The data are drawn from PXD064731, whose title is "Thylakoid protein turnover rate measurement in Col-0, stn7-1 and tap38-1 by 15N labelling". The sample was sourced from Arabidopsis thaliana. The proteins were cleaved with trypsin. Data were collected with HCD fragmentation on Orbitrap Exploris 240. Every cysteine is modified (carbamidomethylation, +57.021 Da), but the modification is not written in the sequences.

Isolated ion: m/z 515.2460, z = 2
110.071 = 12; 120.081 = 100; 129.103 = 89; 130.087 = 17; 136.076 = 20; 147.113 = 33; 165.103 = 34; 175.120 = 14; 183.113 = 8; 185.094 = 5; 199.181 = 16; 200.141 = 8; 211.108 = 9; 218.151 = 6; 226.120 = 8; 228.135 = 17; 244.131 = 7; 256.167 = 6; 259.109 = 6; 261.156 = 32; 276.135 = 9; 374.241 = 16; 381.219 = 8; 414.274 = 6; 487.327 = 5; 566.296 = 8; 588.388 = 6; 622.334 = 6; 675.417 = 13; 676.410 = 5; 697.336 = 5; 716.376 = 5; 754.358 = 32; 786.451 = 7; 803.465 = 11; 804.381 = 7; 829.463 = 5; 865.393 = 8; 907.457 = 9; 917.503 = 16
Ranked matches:
1. FQGMGQYAK (99%)
Mods: none
Chemical formula: C46H68N12O13S
Intensity explained: 55%
Bonds covered: 6 of 8
Taxon: Arabidopsis thaliana
Measured neutral mass: 1028.477 Da
Labelled peaks: 120.081 is F immonium, 129.103 is y1-H2O, 130.087 is y1-NH3, 136.076 is Y immonium, 147.113 is y1, 200.141 is y2-H2O, 218.151 is y2, 259.109 is b2-NH3, 276.135 is b2, 381.219 is y3, 566.296 is y5, 697.336 is y6, 754.358 is y7, 865.393 is y8-NH3